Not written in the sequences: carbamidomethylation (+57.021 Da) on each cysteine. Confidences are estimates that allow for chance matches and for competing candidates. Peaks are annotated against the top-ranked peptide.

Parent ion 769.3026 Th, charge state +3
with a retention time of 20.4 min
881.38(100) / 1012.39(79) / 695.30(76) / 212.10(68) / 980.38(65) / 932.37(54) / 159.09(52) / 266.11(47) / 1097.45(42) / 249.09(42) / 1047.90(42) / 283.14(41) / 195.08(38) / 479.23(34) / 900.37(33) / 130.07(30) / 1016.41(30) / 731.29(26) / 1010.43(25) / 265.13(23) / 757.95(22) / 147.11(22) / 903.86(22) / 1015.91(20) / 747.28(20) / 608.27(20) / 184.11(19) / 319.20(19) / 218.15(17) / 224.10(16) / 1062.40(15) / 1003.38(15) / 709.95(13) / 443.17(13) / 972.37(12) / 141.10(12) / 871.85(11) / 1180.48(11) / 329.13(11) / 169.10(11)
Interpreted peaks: 147.11 is y1, 218.15 is y2, 319.20 is y3, 479.23 is y4, 608.27 is y5, 695.30 is y6, 881.38 is y7, 1010.43 is y8, 1097.45 is y9, 903.86 is y14++, 932.37 is y15++, 1012.39 is y16++, 1047.90 is y17++, 731.29 is y18+++, 212.10 is b2, 283.14 is b3, 443.17 is b4, 1062.40 is b9, 871.85 is y14-CH4SO++, 900.37 is y15-CH4SO++, 980.38 is y16-CH4SO++, 1003.38 is y16-H2O++, 1015.91 is y17-CH4SO++, 195.08 is b2-NH3, 265.13 is b3-H2O, 266.11 is b3-NH3, 184.11 is a2, 141.10 is internal PA-CO, 169.10 is internal PA, 329.13 is internal PAC, 159.09 is immonium W, 1016.41 is y17-CH4SO++ isotope
First choice: NPACGPQWEM(+15.99)SEWSECTAK plus a sodium ion in place of a proton (+21.982 Da), site not determined 0.90

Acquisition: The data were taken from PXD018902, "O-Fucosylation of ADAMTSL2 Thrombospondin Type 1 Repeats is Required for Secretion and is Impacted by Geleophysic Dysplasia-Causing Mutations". Origin (species): Mus musculus. Sample conditions: strain: HEK293T (expression host); material: purified recombinant ADAMTSL2-Myc-6xHis protein. Cleavage enzyme: trypsin. Measured on Q Exactive (HCD).